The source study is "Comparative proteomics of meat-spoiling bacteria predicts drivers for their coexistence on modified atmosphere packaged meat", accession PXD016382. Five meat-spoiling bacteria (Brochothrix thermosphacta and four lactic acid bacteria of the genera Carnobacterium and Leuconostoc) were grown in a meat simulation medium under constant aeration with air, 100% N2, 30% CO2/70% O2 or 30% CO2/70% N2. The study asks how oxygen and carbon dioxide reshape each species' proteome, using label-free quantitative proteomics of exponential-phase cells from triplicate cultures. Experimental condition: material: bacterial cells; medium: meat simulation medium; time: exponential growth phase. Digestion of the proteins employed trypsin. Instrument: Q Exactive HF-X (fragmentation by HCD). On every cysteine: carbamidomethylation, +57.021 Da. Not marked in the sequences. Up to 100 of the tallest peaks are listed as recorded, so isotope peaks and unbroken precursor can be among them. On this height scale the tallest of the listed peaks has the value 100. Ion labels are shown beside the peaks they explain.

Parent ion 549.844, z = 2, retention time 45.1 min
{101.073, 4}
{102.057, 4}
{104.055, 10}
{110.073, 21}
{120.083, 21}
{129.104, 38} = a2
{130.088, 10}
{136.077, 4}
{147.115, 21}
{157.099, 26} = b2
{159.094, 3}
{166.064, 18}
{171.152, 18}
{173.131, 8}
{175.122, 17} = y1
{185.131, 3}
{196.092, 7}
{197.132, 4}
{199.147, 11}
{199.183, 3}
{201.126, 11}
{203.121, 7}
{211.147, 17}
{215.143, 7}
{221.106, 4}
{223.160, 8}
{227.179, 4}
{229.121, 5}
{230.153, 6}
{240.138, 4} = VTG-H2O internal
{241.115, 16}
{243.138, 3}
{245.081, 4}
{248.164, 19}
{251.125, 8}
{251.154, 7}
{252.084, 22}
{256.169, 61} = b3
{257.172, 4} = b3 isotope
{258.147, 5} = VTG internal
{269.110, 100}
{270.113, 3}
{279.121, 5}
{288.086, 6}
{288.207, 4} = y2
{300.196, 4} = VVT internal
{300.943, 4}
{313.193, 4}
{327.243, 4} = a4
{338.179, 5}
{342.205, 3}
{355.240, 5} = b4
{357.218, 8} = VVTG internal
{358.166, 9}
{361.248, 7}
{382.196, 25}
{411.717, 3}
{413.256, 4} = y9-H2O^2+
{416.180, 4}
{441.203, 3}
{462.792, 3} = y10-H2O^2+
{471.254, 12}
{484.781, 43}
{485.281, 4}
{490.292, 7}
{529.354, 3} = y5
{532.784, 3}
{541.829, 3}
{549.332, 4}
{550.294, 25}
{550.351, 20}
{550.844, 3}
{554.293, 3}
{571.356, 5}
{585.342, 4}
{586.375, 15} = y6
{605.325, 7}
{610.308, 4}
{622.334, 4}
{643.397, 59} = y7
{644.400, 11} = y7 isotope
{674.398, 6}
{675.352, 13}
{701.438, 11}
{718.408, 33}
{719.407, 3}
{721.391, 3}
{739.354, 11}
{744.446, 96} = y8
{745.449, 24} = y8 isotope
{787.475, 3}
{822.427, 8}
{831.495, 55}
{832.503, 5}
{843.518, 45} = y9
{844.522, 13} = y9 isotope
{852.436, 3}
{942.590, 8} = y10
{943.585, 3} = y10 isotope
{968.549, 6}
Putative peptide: GVVVTGGGALLR (0.99)
Formula: C48H87N15O14; Monoisotopic mass: 1097.6557 Da; Matched intensity: 36%; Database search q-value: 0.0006; Protein: Cell shape-determining protein MreB (mbl, A0A1D2JY36); Protein positions: 277-288
Likely co-fragmented peptide: MHILDEITK/2 at m/z 550.30, with y1 147.115, y2 248.164, b2 269.110, y3 361.248, b3 382.196, y4 490.292, y5 605.325, b5 610.308, y6 718.408, b6 739.354, y7 831.495, b7 852.436